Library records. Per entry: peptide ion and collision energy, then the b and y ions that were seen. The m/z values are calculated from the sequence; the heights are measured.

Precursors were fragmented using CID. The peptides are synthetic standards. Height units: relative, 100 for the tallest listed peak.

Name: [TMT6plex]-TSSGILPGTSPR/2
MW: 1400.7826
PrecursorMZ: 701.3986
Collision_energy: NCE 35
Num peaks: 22
272.172 6 y2
331.218 10 b1
359.204 4 y3
418.250 12 b2
460.251 4 y4
505.282 10 b3
517.273 6 y5
536.293 5 y11(2+)
562.303 19 b4
614.326 62 y6
675.387 61 b5
727.410 26 y7
788.472 100 b6
840.494 11 y8
885.524 4 b7
897.515 20 y9
942.546 8 b8
984.547 29 y10
1043.593 10 b9
1071.579 28 y11
1130.625 19 b10
1227.678 9 b11

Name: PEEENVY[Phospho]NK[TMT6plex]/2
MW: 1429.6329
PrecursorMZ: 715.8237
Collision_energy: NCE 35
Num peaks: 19
227.103 7 b2
356.145 16 b3
376.276 20 y1
416.712 2 y4(2+)
473.733 6 y5(2+)
485.188 22 b4
490.319 31 y2
538.255 1 y6(2+)
599.231 12 b5
602.776 4 y7(2+)
667.297 29 y8(2+)
698.299 62 b6
733.348 100 y3
832.417 32 y4
941.329 9 b7
946.460 41 y5
1055.372 5 b8
1075.502 5 y6
1204.545 3 y7

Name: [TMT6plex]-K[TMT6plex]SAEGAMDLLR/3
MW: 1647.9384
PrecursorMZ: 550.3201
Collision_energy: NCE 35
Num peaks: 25
175.119 11 y1
288.203 1 y2
294.218 6 b1(2+)
324.181 7 y5(2+)
337.734 5 b2(2+)
359.699 13 y6(2+)
373.252 7 b3(2+)
401.287 65 y3
437.774 36 b4(2+)
466.284 4 b5(2+)
488.250 7 y9(2+)
501.803 8 b6(2+)
516.314 3 y4
567.323 5 b7(2+)
587.428 2 b1
624.837 100 b8(2+)
647.354 3 y5
674.460 2 b2
681.379 54 b9(2+)
718.392 3 y6
737.921 10 b10(2+)
775.413 11 y7
904.456 4 y8
975.493 2 y9
1062.525 3 y10

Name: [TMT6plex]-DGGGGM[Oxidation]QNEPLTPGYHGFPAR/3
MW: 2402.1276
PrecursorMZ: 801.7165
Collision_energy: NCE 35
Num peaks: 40
343.209 15 y3
345.197 8 b1
402.219 2 b2
424.214 4 y7(2+)
452.725 3 y8(2+)
459.240 5 b3
490.277 4 y4
501.251 52 y9(2+)
516.262 5 b4
547.299 26 y5
551.775 10 y10(2+)
573.283 14 b5
608.317 1 y11(2+)
656.844 30 y12(2+)
684.358 16 y6
720.318 19 b6
721.365 7 y13(2+)
778.386 1 y14(2+)
842.416 3 y15(2+)
847.421 5 y7
848.377 18 b7
904.442 8 y8
915.933 2 y16(2+)
928.925 14 b16(2+)
944.444 6 y17(2+)
957.436 10 b17(2+)
962.420 11 b8
1001.495 100 y9
1029.976 7 y20(2+)
1030.970 20 b18(2+)
1079.497 2 b19(2+)
1091.463 74 b9
1102.543 21 y10
1115.015 7 b20(2+)
1215.627 4 y11
1301.599 6 b11
1312.680 33 y12
1402.647 12 b12
1441.722 2 y13
1719.785 1 b15

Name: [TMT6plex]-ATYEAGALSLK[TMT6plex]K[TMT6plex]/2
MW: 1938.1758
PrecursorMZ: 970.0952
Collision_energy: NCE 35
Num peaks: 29
301.207 11 b1
376.276 23 y1
402.255 21 b2
559.389 3 y6(2+)
565.318 22 b3
587.900 16 y7(2+)
623.418 29 y8(2+)
687.940 3 y9(2+)
694.361 91 b4
733.534 47 y2
765.398 43 b5
769.471 11 y10(2+)
782.461 43 b11(2+)
819.995 43 y11(2+)
822.419 40 b6
846.618 28 y3
893.457 100 b7
933.650 89 y4
1006.541 47 b8
1046.734 56 y5
1093.573 25 b9
1117.771 19 y6
1174.792 73 y7
1206.657 6 b10
1245.829 76 y8
1374.872 27 y9
1537.935 20 y10
1563.915 28 b11
1638.983 24 y11

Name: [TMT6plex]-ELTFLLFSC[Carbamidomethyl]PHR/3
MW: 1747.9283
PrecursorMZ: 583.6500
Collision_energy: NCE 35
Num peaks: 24
175.119 5 y1
285.134 4 y4(2+)
312.178 3 y2
328.650 8 y5(2+)
359.213 1 b1
402.185 29 y6(2+)
409.231 58 y3
458.727 19 y7(2+)
472.297 2 b2
515.269 8 y8(2+)
569.261 45 y4
573.345 11 b3
639.327 2 y10(2+)
656.293 97 y5
695.869 1 y11(2+)
720.413 77 b4
787.916 33 b11(2+)
803.362 92 y6
833.497 100 b5
916.446 22 y7
946.581 58 b6
1029.530 1 y8
1093.650 5 b7
1180.682 2 b8